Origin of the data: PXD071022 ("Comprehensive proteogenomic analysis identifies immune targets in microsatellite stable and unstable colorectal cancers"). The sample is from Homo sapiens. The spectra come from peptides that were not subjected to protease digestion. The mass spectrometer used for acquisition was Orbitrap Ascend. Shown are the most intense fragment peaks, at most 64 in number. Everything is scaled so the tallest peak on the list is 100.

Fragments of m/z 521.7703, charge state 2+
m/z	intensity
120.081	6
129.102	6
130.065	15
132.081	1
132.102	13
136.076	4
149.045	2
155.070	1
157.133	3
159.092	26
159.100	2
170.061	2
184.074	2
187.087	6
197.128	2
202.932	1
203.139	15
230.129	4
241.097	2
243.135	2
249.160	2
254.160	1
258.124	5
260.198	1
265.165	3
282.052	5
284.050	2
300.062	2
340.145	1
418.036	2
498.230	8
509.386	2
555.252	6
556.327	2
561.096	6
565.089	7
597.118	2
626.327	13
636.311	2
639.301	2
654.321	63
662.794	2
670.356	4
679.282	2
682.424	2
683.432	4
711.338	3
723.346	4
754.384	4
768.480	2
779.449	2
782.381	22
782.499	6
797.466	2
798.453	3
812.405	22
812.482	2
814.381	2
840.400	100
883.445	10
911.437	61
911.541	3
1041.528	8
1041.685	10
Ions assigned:
132.102	y1 +L
203.139	y2 +A
254.160	b2 +RP
498.230	b4 +ED
555.252	b5 +G
654.321	b6 +V
840.400	b7 +W
911.437	b8 +A
636.311	b6-18
626.327	a6
812.405	a7
883.445	a8
230.129	int(WA-28)
258.124	int(WA)
159.092	imm. W
Candidate: RPEDGVWAL (confident)
Modifications: none | Elemental formula: C47H71N13O14 | Intensity explained: 66% | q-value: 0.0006 | Protein match: Tripartite motif-containing protein 26 (TRIM26, Q12899) | Order not shown by the fragments: R1-P2, E3-D4